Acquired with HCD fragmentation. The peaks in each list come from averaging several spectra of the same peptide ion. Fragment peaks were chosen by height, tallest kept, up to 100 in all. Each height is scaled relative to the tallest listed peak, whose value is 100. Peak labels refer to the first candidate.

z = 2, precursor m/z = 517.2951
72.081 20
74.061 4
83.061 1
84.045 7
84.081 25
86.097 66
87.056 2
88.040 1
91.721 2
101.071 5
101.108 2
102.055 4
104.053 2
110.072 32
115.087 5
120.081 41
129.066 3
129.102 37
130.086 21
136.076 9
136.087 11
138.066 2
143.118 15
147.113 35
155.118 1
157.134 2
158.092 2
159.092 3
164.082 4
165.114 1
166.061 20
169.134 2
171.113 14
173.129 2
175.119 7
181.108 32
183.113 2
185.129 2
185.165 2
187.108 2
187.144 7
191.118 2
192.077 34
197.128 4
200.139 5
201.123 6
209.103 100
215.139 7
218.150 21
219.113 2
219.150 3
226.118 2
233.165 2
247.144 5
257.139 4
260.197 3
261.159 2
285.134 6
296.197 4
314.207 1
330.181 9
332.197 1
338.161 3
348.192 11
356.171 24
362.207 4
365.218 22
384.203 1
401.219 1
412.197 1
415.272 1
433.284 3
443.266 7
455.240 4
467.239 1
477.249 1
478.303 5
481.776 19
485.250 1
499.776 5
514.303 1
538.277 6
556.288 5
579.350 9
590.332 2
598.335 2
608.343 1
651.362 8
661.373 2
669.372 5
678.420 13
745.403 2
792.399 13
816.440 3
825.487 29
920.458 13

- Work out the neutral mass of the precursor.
  It is 1032.576 Da, since (m/z − 1.00728) × 2 gives that value.

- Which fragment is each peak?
  147.113 -> y_1 +K, 218.150 -> y_2 +A, 365.218 -> y_3 +F, 478.303 -> y_4 +I, 579.350 -> y_5 +T, 678.420 -> y_6 +V, 825.487 -> y_7 +F, 481.776 -> y_8^2 +H, 209.103 -> b_2 +AH, 356.171 -> b_3 +F, 455.240 -> b_4 +V, 556.288 -> b_5 +T, 669.372 -> b_6 +I, 816.440 -> b_7 +F, 129.102 -> y_1-18, 130.086 -> y_1-17, 200.139 -> y_2-18, 201.123 -> y_2-17, 348.192 -> y_3-17, 338.161 -> b_3-18, 538.277 -> b_5-18, 651.362 -> b_6-18, 181.108 -> a_2, 187.144 -> TI-28 internal, 191.118 -> FA-28 internal, 197.128 -> TI-18 internal, 215.139 -> TI internal, 219.113 -> FA internal, 219.150 -> FV-28 internal, 233.165 -> IF-28 internal, 247.144 -> FV internal, 257.139 -> HF-28 internal, 261.159 -> IF internal, 285.134 -> HF internal, 296.197 -> VTI-18 internal, 314.207 -> VTI internal, 332.197 -> IFA internal, 362.207 -> TIF internal, 384.203 -> HFV internal, 485.250 -> HFVT internal, 72.081 -> immonium V, 74.061 -> immonium T, 84.081 -> immonium K-17, 86.097 -> immonium L/I, 101.108 -> immonium K, 110.072 -> immonium H, 120.081 -> immonium F

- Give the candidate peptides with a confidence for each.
  AHFVTIFAK
Confidence: secure, 99%

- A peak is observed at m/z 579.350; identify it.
  It is y_5 at m/z 579.350: the last 5 residues (TIFAK), charge 1+.